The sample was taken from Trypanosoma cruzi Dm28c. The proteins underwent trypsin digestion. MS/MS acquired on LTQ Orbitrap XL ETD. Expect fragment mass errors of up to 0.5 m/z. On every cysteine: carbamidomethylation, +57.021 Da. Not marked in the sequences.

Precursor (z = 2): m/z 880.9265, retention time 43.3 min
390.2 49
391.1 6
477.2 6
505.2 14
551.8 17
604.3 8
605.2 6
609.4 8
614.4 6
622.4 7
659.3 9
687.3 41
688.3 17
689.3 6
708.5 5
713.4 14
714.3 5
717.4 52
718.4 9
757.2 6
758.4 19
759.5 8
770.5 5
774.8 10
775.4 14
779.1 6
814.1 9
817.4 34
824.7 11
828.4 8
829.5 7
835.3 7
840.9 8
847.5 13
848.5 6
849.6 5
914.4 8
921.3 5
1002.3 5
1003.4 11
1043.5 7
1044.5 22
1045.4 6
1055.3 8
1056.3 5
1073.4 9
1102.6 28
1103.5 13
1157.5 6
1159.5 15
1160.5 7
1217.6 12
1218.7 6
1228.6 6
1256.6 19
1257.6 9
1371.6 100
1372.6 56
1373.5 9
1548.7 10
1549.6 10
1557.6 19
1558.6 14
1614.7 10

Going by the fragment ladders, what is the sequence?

The 2+ precursor ion, m/z 880.9265, has neutral mass 1759.838 Da.

y ions read from the C-terminal end; the starting point is water plus a proton (19.018):
y(n) 390.2: +371.2 = an unresolved gap
y(n) 505.2: +115.0 = D
y(n) 604.3: +99.1 = V
y(n) 847.5: +243.2 = a gap that fits D + K/Q, or E + N, or G + W, or R + S (order open)
y(n) 1003.4: +155.9 = R
y(n) 1102.6: +99.2 = V
y(n) 1217.6: +115.0 = D
y(n) 1548.7: +331.1 = an unresolved gap
Remainder from the last y ion to MH+: 212.1 = a gap that fits D + P, or L/I + V (order open)

b ions: N-terminus first, starting mass one proton (1.007):
b(n) 659.3: +658.3 = an unresolved gap
b(n) 758.4: +99.1 = V
b(n) 914.4: +156.0 = R
b(n) 1043.5: +129.1 = E
b(n) 1157.5: +114.0 = N
b(n) 1256.6: +99.1 = V
b(n) 1371.6: +115.0 = D
b(n) 1557.6: +186.0 = W
b(n) 1614.7: +57.1 = G
Remaining mass between the last b ion and MH+ - H2O: 128.1 = K/Q

That gives [212.1 Da][331.1 Da]DVRENVDWG(K/Q); these steps do not settle the rest.

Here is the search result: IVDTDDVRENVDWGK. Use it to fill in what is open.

212.1 = IV (calculated 212.152)
331.1 = DTD (calculated 331.102)
Whole peptide: calculated 1759.838 Da, measured 1759.838.

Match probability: 0.99
Assignments: 390.2 y3, 391.1 y3 isotope, 505.2 y4, 551.8 y9 2+, 604.3 y5, 609.4 y10 2+, 659.3 b6, 717.4 y12 2+, 758.4 b7, 759.5 b7 isotope, 774.8 y13 2+, 847.5 y7, 848.5 y7 isotope, 914.4 b8, 1003.4 y8, 1043.5 b9, 1102.6 y9, 1103.5 y9 isotope, 1157.5 b10, 1217.6 y10, 1218.7 y10 isotope, 1228.6 a11, 1256.6 b11, 1257.6 b11 isotope, 1371.6 b12, 1372.6 b12 isotope, 1548.7 y13, 1549.6 y13 isotope, 1557.6 b13, 1558.6 b13 isotope, 1614.7 b14